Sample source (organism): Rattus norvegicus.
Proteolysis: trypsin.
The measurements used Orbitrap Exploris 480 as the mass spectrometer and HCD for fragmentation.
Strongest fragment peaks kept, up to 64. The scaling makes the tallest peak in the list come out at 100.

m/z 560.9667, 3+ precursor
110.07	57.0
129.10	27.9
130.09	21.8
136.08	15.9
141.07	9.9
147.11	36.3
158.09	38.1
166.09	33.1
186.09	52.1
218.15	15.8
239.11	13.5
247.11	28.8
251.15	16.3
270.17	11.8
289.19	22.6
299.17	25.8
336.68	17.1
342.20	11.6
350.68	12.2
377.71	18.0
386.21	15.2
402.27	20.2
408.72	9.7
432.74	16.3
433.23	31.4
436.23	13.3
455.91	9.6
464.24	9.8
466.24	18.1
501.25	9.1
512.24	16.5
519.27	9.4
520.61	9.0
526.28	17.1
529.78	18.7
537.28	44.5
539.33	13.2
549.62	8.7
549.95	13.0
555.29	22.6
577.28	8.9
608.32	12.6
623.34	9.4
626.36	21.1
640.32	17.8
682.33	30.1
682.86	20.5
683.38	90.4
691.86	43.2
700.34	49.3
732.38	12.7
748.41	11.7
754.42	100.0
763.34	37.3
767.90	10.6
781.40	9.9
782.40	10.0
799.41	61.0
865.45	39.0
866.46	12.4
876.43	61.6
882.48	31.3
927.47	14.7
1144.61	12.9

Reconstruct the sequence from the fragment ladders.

The precursor sits at m/z 560.9667 with charge 3+, so the neutral mass is 1679.878 Da.

y ladder (C-terminus first), start = water + proton (19.018):
y1 147.11: +128.09 = K
y2 218.15: +71.04 = A
y3 289.19: +71.04 = A
y4 402.27: +113.08 = L/I
y5 539.33: +137.06 = H
y6 626.36: +87.03 = S
y7 683.38: +57.02 = G
y8 754.42: +71.04 = A
y9 882.48: +128.06 = Q
y11 1144.61: +262.13 = a gap, perhaps V + Y
MH+ minus the last y ion: 536.28 = an unread stretch

b-ion ladder, read starting at the N-terminus, from a single proton (1.007):
b2 186.09: +185.08 = a gap, perhaps A + N, or G + Q
b3 299.17: +113.08 = L/I
b4 436.23: +137.06 = H
b5 537.28: +101.05 = T
b6 700.34: +163.06 = Y
b7 799.41: +99.07 = V
b8 927.47: +128.06 = Q

The steps fix [185.08 Da]LHTYVQAGSHLAAK, where a mass stands for residues that they leave open. Each L may be isoleucine.

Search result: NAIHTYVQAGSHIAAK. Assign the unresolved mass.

185.08 = NA (calculated 185.080)
Calculated mass 1679.874 Da; observed 1679.878 Da.

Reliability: very high, 99%
Interpreted peaks: y8 754.42, y7 683.38, b7 799.41, H immonium 110.07, b2 186.09, b6 700.34, b5 537.28, y13 2+ 691.86, y9-NH3 865.45, a2 158.09, y1 147.11, y9-NH3 2+ 433.23, y9 882.48, b6-H2O 682.33, y1-H2O 129.10, b3 299.17, p-NH3 3+ 555.29, y3 289.19, y1-NH3 130.09, y6 626.36, y13-H2O 2+ 682.86, y4 402.27, y8 2+ 377.71, b12 2+ 640.32, int. IH 251.15, y9-H2O 2+ 432.74, Y immonium 136.08, y2 218.15, b8 927.47, int. HT 239.11, b4 436.23, y5 539.33, y11 1144.61, b14 2+ 732.38, b6 2+ 350.68, y5 2+ 270.17, y14 2+ 748.41, y7 2+ 342.20, b15 2+ 767.90, b7-NH3 782.40, b7-H2O 781.40, b8 2+ 464.24, b5-H2O 519.27, y12 2+ 623.34, int. HTYV 501.25